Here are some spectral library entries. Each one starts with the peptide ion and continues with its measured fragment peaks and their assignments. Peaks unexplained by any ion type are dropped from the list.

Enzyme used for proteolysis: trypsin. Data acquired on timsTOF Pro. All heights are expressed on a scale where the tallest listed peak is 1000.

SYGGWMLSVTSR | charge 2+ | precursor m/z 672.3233
223.105: 122 (a2+)
251.102: 59 (b2+)
301.126: 55 (internal-GGW)
432.165: 55 (internal-GGWM)
462.270: 56 (y4+)
523.227: 129 (a5+)
533.209: 94 (b5-H2O+)
549.298: 784 (y5+)
551.221: 84 (b5+)
662.380: 675 (y6+)
664.246: 107 (b6-H2O+)
793.418: 833 (y7+)
979.497: 289 (y8+)
1036.522: 301 (y9+)
1093.538: 1000 (y10+)
Posterior probability: 0.99

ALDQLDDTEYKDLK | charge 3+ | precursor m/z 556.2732
229.117: 150 (internal-LD)
244.091: 382 (internal-DQ)
503.320: 323 (y4+)
620.306: 148 (y10++)
666.377: 720 (y5+)
795.418: 543 (y6+)
896.470: 1000 (y7+)
1011.491: 366 (y8+)
1126.523: 643 (y9+)
1482.684: 600 (y12+)
Posterior probability: 0.99